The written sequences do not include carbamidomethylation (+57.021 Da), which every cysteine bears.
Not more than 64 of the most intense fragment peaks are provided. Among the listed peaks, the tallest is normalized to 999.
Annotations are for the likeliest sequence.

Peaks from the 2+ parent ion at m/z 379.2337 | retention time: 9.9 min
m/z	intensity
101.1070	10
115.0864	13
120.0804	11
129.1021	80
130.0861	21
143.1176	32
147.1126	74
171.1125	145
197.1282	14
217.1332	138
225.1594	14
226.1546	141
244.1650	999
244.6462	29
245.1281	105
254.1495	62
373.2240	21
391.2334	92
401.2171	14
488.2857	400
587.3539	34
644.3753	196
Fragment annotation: 147.1126 y1 +K, 244.1650 y2 +P, 391.2334 y3 +F, 488.2857 y4 +P, 244.6462 y4²⁺, 587.3539 y5 +V, 644.3753 y6 +G, 171.1125 b2 +IG, 129.1021 y1-H2O, 130.0861 y1-NH3, 226.1546 y2-H2O, 373.2240 y3-H2O, 143.1176 a2, 197.1282 internal-VP, 217.1332 internal-PF-CO, 245.1281 internal-PF, 254.1495 internal-GVP, 401.2171 internal-GVPF, 101.1070 Imm-K, 120.0804 Imm-F
Interpretation: IGVPFPK
Estimated confidence: very strong
Close rivals: none found
Molecular formula: C38H60N8O8
Monoisotopic mass: 756.4534 Da
Error: -0.7 ppm
Share of listed intensity explained: 99%
Measured neutral mass: 756.453 Da

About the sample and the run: Digestion of the proteins employed trypsin. Which instrument? Orbitrap Fusion Lumos.